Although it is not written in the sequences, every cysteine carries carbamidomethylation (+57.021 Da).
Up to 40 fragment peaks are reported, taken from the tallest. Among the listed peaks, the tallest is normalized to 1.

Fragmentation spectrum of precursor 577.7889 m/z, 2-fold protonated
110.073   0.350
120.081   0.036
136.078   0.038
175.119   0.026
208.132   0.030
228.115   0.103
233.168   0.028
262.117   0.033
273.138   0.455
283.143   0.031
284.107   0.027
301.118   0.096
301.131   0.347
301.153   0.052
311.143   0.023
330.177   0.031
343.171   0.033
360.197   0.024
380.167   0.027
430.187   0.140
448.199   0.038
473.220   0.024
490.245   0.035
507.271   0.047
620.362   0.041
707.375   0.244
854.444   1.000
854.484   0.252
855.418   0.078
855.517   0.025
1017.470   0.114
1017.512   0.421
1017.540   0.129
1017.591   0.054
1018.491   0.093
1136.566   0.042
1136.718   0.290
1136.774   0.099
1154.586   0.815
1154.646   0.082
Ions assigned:
* 175.119 = y1 +R
* 360.197 = y3 +NA
* 507.271 = y4 +F
* 620.362 = y5 +L
* 707.375 = y6 +S
* 854.444 = y7 +F
* 1017.512 = y8 +Y
* 301.131 = b2 +HY
* 448.199 = b3 +F
* 343.171 = y3-17
* 490.245 = y4-17
* 430.187 = b3-18
* 273.138 = a2
* 262.117 = int FN
* 110.073 = imm H
* 120.081 = imm F
* 136.078 = imm Y
Top hit: HYFSLFNAR 0.99
Mods: none | Formula: C55H75N15O13 | Calculated mass: 1153.5669 Da | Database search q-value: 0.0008 | From protein: Hemocyanin (C7M84_018725, A0A3R7P7W3) | Protein positions: 84-92 | Species: Penaeus vannamei | Neutral mass: 1153.563 Da | Order not fixed by the main ion series: N7-A8

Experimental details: The sample analysed here came from Penaeus vannamei. Conditions of this sample: material: hemolymph. Digest: trypsin. The instrument in this experiment was TripleTOF 5600.